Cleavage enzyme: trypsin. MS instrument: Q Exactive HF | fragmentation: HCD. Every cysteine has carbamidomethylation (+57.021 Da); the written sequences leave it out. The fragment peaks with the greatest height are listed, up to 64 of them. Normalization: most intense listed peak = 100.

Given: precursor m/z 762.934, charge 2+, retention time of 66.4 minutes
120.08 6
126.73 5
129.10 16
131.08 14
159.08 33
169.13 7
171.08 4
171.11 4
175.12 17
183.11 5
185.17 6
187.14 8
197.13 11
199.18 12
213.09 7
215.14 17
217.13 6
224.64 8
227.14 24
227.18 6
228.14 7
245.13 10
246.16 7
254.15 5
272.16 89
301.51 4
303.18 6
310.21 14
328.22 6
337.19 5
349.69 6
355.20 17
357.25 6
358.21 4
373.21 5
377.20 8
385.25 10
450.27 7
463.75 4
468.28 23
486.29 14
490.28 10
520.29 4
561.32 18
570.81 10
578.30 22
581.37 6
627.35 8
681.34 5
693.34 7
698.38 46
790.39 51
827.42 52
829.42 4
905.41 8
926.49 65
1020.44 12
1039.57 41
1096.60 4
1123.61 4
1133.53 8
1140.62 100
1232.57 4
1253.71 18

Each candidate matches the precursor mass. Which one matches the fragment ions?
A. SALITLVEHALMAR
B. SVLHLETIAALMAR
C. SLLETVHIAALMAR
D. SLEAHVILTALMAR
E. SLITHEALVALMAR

Option: A; peptide: SALITLVEHALMAR.

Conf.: 99%
Interpreted peaks:
131.08,a2
159.08,b2
175.12,y1
187.14,internal IT-CO
197.13,internal IT-H2O
199.18,internal LI-CO
215.14,internal IT
227.18,internal LI
246.16,y2
254.15,b3-H2O
272.16,b3
310.21,internal LIT-H2O
328.22,internal LIT
357.25,a4
377.20,y3
385.25,b4
463.75,y8++
468.28,b5-H2O
486.29,b5
490.28,y4
520.29,y9++
561.32,y5
570.81,y10++
581.37,b6-H2O
627.35,y11++
681.34,y6-NH3
698.38,y6
827.42,y7
926.49,y8
1039.57,y9
1123.61,y10-NH3
1140.62,y10
1253.71,y11
Further peaks fit a co-eluting peptide: GVSTNLPFLGAVLDDPDFQAGR/3 at m/z 763.72, with y3 303.18, y5 578.30, y6 693.34, y7 790.39, y8 905.41, y9 1020.44, y10 1133.53